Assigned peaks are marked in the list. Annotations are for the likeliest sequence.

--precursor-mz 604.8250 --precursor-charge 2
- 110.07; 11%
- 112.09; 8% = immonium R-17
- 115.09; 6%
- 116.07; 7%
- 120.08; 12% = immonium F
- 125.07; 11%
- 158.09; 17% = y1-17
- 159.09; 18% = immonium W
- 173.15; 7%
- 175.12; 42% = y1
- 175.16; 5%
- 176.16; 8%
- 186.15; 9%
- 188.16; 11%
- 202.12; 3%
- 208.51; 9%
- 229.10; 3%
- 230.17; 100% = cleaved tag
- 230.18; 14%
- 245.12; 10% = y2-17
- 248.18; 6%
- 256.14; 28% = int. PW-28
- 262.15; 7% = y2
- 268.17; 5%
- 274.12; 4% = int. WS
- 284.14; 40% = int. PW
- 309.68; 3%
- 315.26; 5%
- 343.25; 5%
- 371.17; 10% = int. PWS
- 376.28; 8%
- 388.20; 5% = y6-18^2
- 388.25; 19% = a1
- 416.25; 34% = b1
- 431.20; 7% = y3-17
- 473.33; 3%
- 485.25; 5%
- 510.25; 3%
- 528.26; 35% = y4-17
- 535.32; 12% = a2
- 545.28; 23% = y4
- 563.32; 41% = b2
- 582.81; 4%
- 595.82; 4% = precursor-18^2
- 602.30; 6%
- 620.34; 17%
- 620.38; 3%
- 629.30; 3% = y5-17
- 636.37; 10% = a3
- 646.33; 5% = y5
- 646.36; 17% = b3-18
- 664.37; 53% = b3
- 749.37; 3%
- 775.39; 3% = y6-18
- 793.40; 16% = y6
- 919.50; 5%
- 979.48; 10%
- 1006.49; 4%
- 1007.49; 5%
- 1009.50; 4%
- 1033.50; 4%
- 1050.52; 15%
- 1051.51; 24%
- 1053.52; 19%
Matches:
1. [TMT6plex]-WFTPWSR [secure, 98%]
Modifications: a TMT 6/10/11-plex tag on the N-terminus
Monoisotopic mass: 1207.6341 Da
Intensity explained: 68%
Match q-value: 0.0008
Protein match: Glutamine-dependent NAD(+) synthetase (NADSYN1, Q6IA69)
Position in protein: 128-134

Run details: Species: Homo sapiens. Recorded for this sample: run type: fraction series; material: cells; fraction: 8. Peptides were produced with trypsin as the protease. Instrument = Q Exactive HF; fragmentation = HCD.